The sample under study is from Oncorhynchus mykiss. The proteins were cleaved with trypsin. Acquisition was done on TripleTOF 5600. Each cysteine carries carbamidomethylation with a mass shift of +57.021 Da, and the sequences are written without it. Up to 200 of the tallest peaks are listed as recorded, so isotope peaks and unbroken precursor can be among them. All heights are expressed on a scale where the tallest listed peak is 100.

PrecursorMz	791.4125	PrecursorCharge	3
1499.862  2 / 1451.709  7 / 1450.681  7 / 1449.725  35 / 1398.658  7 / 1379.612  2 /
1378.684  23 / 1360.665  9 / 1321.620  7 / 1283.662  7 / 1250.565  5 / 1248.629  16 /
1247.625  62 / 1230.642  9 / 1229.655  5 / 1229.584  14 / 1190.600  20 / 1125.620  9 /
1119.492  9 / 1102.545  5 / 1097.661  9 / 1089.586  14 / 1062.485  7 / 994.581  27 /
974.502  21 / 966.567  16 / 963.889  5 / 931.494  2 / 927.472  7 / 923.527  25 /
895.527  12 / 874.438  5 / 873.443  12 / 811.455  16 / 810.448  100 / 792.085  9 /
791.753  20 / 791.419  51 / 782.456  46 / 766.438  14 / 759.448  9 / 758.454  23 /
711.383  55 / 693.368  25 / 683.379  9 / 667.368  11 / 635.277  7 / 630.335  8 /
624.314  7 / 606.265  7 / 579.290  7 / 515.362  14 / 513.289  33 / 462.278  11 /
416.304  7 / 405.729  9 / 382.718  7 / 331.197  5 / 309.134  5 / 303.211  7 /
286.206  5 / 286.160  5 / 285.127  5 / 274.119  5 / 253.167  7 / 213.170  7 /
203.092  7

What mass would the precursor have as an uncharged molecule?
Multiplying (m/z − 1.00728) by 3 gives a neutral mass of 2371.216 Da.

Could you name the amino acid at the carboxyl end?
Lysine (K)

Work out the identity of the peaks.
303.21 y2 +RK; 416.30 y3 +L; 515.36 y4 +V; 758.45 y6 +QD; 1190.60 y10; 1247.63 y11 +G; 624.31 y11^2; 1378.68 y12 +M; 1449.73 y13 +A; 513.29 b5; 711.38 b7 +PT; 810.45 b8 +V; 405.73 b8^2; 923.53 b9 +I; 462.28 b9^2; 994.58 b10 +A; 1125.62 b11 +M; 1283.66 b13 +GT; 1360.67 y12-H2O; 873.44 y16-NH3^2; 693.37 b7-H2O; 782.46 a8; 791.42 parent^3; 791.75 parent^3+i; 792.09 parent^3+2i; 811.46 b8+i; 1248.63 y11+i

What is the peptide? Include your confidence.
* RAEGVPTVIAMGTDTDQDVLRK, probability 0.99

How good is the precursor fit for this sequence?
m/z (calc) = 791.4128; error = -0.4 ppm.

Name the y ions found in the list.
y2, y3, y4, y6, y10, y11, y12 and y13.

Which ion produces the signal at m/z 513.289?
The peak at m/z 513.289 comes from b5, that is, the first 5 residues (RAEGV), charge 1+.

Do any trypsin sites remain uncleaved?
2, located after R1 and R21.